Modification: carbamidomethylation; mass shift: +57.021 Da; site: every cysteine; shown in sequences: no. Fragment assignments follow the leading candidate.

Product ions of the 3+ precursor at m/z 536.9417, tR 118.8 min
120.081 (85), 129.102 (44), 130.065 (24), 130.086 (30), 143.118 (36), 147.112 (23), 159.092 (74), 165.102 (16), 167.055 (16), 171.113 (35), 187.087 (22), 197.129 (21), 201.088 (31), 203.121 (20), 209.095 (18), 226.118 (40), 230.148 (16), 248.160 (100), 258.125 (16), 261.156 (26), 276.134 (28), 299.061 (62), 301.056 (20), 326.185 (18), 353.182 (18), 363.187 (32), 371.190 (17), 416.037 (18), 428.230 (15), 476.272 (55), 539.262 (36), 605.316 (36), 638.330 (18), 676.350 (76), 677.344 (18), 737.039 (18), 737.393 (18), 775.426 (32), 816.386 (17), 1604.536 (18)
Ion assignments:
| m/z | ion |
|---|---|
| 248.160 | y2 |
| 120.081 | Imm-F |
| 676.350 | y6 |
| 159.092 | Imm-W |
| 476.272 | y4 |
| 129.102 | y1-H2O |
| 143.118 | int GL-CO |
| 605.316 | y5 |
| 171.113 | int GL |
| 363.187 | y3 |
| 775.426 | y7 |
| 201.088 | int AE |
| 130.086 | y1-NH3 |
| 276.134 | b2 |
| 147.112 | y1 |
| 816.386 | b7-H2O |
| 258.125 | b2-H2O |
| 230.148 | y2-H2O |
| 428.230 | b4-H2O |
Match: FQGLAWMVAELDTK
Confidence: 98%
Modified residues: none
Calculated monoisotopic mass: 1607.8018 Da
Precursor error: +0.9 ppm
Backbone bonds with an ion: 8 of 13
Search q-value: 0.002
Observed mass: 1607.803 Da

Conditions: Sample details: organism: Clostridium kluyveri-dominated enrichment culture; material: cell pellet; medium: mineral medium. Enzymatic digestion was performed using trypsin. Data were collected with HCD fragmentation on Q Exactive.